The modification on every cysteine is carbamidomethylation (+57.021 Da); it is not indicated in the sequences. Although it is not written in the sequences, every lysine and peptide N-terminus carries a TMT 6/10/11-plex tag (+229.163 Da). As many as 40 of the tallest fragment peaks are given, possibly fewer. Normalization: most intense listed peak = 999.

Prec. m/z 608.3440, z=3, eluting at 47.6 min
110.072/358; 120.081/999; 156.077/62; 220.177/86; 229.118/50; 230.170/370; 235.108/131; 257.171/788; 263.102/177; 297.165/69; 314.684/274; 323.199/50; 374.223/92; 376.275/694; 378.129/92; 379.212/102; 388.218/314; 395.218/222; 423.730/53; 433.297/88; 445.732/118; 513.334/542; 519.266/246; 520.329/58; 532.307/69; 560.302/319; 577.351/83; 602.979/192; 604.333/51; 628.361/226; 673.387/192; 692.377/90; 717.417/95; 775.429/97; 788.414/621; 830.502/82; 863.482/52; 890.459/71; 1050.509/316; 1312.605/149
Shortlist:
1. M(+15.99)NILIFGPN(+0.98)GSGK, 0.99
PTMs: oxidation on M1 and deamidation on N9
Elemental formula: C76[13C]8H137N17[15N]2O23S
Intensity explained: 33%
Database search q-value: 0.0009
Source protein: Adenylate kinase (adk, A0A6P1ZIH6)
Neutral mass: 1822.010 Da
Order taken from the database: M1-I3
Peak identities: 376.275 [y1+ +K], 433.297 [y2+ +G], 520.329 [y3+ +S], 577.351 [y4+ +G], 692.377 [y5+ +N(+0.98)], 395.218 [y6++ +P], 423.730 [y7++ +G], 604.333 [b3+ +M(+15.99)NI], 717.417 [b4+ +L], 830.502 [b5+ +I], 120.081 [immonium F], 230.170 [tag ion]

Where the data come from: Material from Oceanidesulfovibrio marinus was analysed. Conditions of this sample: run type: fraction series; strain: CS1; material: cells. For digestion, trypsin was used. Acquisition: HCD on Q Exactive Plus.